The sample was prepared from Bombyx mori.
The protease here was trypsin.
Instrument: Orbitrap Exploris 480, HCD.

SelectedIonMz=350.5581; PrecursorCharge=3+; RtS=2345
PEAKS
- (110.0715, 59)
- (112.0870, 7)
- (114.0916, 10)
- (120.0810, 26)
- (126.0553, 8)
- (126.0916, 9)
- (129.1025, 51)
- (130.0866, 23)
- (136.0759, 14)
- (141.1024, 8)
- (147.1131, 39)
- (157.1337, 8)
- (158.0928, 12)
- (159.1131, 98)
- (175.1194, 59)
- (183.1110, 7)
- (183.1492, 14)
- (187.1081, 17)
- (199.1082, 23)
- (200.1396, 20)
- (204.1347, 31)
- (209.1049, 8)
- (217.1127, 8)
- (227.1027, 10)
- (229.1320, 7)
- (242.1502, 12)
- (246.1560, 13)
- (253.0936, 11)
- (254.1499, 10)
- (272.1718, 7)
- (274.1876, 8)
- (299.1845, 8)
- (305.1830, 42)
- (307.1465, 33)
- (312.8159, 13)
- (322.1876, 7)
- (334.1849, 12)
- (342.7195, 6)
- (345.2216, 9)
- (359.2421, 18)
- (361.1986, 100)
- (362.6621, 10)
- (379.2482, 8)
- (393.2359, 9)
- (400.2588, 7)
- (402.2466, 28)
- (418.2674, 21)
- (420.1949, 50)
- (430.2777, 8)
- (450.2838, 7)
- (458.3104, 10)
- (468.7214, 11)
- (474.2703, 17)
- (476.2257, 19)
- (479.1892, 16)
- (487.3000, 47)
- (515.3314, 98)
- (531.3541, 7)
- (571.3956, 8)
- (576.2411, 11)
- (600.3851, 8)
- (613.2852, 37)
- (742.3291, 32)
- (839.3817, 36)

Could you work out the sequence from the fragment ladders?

With a charge of 3+, the precursor at m/z 350.5581 amounts to 1048.652 Da as a neutral molecule.

y ions read from the C-terminal end; the starting point is water plus a proton (19.018):
y1 175.1194: +156.1016 = R
y2 246.1560: +71.0366 = A
y3 359.2421: +113.0861 = L/I
y4 430.2777: +71.0356 = A
y5 487.3000: +57.0223 = G
y6 600.3851: +113.0851 = L/I
Spacing between the final y ion and MH+: 449.27 = residues not identified by this step

The b series is read from the N-terminus and starts from a proton (1.007):
b ion 379.2482: +378.2409 = residues not identified by this step
b ion 450.2838: +71.0356 = A

That gives <378.2409>ALGALAR; these steps do not settle the rest. Mass does not tell L from I, so L stands for either.

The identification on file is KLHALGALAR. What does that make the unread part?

378.2409 Da is KLH, whose residues add up to 378.238.
The whole peptide comes to 1048.651 Da, against 1048.652 measured.

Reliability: very high, 99%
Peaks accounted for:
ion	m/z
imm. H	110.0715
imm. R-17	112.0870
y1-17	158.0928
y1	175.1194
y2-17	229.1320
y2	246.1560
y3	359.2421
b3	379.2482
y4	430.2777
b4	450.2838
y5	487.3000
y6	600.3851
Likely interfering peptide: LPPEHDWR (3+, m/z 350.51): y2 361.1986, y3 476.2257, y4 613.2852, y5 742.3291, y6 839.3817